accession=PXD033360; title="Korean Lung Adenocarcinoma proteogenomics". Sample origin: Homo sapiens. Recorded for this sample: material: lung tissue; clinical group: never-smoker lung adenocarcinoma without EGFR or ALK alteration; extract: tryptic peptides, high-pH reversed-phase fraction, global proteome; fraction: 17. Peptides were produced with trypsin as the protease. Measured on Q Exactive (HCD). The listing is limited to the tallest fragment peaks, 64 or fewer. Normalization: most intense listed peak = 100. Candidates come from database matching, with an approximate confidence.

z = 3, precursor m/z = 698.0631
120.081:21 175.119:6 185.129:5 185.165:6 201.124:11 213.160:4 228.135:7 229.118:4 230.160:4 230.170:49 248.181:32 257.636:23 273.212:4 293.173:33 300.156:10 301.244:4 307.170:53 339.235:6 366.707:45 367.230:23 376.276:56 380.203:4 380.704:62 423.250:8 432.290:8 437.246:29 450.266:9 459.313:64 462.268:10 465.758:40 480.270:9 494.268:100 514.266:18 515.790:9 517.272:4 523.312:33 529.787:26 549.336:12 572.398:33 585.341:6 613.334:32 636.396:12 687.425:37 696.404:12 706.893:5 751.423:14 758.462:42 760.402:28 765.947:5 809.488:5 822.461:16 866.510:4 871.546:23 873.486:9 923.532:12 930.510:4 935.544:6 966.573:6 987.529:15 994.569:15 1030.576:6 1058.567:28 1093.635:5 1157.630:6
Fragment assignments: 376.276 y1 | 523.312 y2 | 636.396 y3 | 751.423 y4 | 822.461 y5 | 935.544 y6 | 367.230 b1 | 514.266 b2 | 257.636 b2++ | 613.334 b3 | 307.170 b3++ | 760.402 b4 | 380.704 b4++ | 873.486 b5 | 437.246 b5++ | 930.510 b6 | 465.758 b6++ | 987.529 b7 | 494.268 b7++ | 1058.567 b8 | 529.787 b8++ | 1157.630 b9 | 459.313 y2-CH4SO | 572.398 y3-CH4SO | 687.425 y4-CH4SO | 758.462 y5-CH4SO | 871.546 y6-CH4SO | 450.266 b2-CH4SO | 549.336 b3-CH4SO | 696.404 b4-CH4SO | 809.488 b5-CH4SO | 866.510 b6-CH4SO | 923.532 b7-CH4SO | 994.569 b8-CH4SO | 1093.635 b9-CH4SO | 339.235 a1 | 585.341 a3 | 1030.576 a8 | 185.129 int(LA) | 185.165 int(VL-CO) | 201.124 int(DI-CO) | 213.160 int(VL) | 228.135 int(LGG) | 229.118 int(DI) | 300.156 int(LAD) | 120.081 imm(F) | 230.170 intact tag
Possible sequences:
1) (tmt)-HM(ox)VFLGGAVLADIM(ox)K(tmt), firm, 99%
Modifications: a TMT 6/10/11-plex tag on the N-terminus, oxidation on M2, oxidation on M14 and a TMT 6/10/11-plex tag on K15
Formula: C89[13C]8H160N20[15N]2O24S2
Monoisotopic mass: 2091.1626 Da
Error: +2.3 ppm
Bond coverage: 14 of 14
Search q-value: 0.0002
Protein match: Actin-related protein 2 (ACTR2, P61160)
Protein positions: 352-366
Species: Homo sapiens
Neutral mass: 2091.167 Da
Stretches of unproven order: none